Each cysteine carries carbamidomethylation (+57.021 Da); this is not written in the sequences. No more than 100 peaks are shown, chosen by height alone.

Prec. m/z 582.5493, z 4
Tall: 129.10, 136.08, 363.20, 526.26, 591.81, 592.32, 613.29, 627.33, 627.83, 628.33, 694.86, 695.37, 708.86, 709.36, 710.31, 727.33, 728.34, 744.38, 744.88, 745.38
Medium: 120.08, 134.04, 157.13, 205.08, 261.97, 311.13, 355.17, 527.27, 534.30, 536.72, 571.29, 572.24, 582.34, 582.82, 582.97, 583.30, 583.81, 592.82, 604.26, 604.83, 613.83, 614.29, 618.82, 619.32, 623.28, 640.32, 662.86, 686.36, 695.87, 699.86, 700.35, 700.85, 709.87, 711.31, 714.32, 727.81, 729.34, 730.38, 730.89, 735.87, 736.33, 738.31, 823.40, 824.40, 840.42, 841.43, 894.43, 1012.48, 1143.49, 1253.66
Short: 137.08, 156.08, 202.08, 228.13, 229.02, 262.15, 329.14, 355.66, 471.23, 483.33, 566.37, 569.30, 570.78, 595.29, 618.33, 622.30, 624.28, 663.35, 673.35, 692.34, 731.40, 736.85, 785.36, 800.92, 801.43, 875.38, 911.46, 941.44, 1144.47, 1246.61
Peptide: KLNIARNEQDAYAINSYTRS (prob. 0.99)
Mass error: +0.7 ppm | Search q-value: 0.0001 | Protein's organism: Homo sapiens | Observed mass: 2326.168 Da
Peak annotations: imm Y at 136.08; imm Y 13C at 137.08; int(NS) at 202.08; int(LN) at 228.13; y2+ at 262.15; y6-H2O++ at 355.17; y6-NH3++ at 355.66; y3+ at 363.20; int(ARNE) at 471.23; y4+ at 526.26; y4+ 13C at 527.27; b9++ at 534.30; b10++ at 591.81; b10++ 13C at 592.32; b10++ 13C2 at 592.82; y5-H2O+ at 595.29; y5+ at 613.29; y5+ 13C at 614.29; b11-H2O++ at 618.33; b11-NH3++ at 618.82; b11-NH3++ 13C at 619.32; b11++ at 627.33; b11++ 13C at 627.83; b11++ 13C2 at 628.33; b12-H2O++ at 699.86; b12-NH3++ at 700.35; b12++ at 708.86; b12++ 13C at 709.36; b12++ 13C2 at 709.87; y6-NH3+ at 710.31; y6-NH3+ 13C at 711.31; y6+ at 727.33; y6+ 13C at 728.34; y6+ 13C2 at 729.34; b13-NH3++ at 735.87; b13++ at 744.38; b13++ 13C at 744.88; b13++ 13C2 at 745.38; b14++ at 800.92; b14++ 13C at 801.43; y7-NH3+ at 823.40; y7-NH3+ 13C at 824.40; y7+ at 840.42; y15++ at 894.43; y8+ at 911.46; b11+ at 1253.66

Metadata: The sample is from Homo sapiens. Sample conditions: material: frontal cortex; clinical group: Alzheimer's disease. The protein sample was treated with Lys-N for digestion. Precursors were fragmented using HCD; instrument: Orbitrap Eclipse.